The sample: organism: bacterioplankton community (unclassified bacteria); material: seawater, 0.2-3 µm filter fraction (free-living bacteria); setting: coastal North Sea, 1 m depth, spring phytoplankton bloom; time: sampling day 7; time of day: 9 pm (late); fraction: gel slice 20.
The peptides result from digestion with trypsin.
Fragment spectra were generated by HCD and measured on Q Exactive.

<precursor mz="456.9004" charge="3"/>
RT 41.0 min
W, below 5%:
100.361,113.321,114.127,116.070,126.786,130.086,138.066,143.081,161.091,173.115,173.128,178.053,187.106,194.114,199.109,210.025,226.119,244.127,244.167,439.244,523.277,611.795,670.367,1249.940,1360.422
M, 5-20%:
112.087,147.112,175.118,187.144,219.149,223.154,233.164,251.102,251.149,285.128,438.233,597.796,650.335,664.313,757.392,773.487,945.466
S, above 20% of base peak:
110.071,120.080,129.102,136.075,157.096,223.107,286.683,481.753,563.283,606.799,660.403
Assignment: GVSYSTSDIQRR
Posterior probability: 0.99
Modifications: none
Elemental formula: C56H93N19O21
Theoretical neutral mass: 1367.6793 Da
Precursor mass error: +0.0 ppm
Intensity explained: 64%
Cleavages seen: 6 of 11
Measured neutral mass: 1367.679 Da
Residues the ladder does not order: G1-V2, T6-D8, I9-R11
Ions assigned: immonium R-NH3 at 112.087 | a(2) at 129.102 | immonium Y at 136.075 | b(2) at 157.096 | y(1) at 175.118 | int. VS at 187.106 | int. SY-CO at 223.107 | b(3)-H2O at 226.119 | b(3) at 244.127 | int. SY at 251.102 | y(4)^2 at 286.683 | y(7)^2 at 438.233 | y(8)^2 at 481.753 | y(9)^2 at 563.283 | b(11)^2 at 597.796 | y(10)^2 at 606.799 | y(5)-NH3 at 670.367 | y(6)-NH3 at 757.392 | y(8)-NH3 at 945.466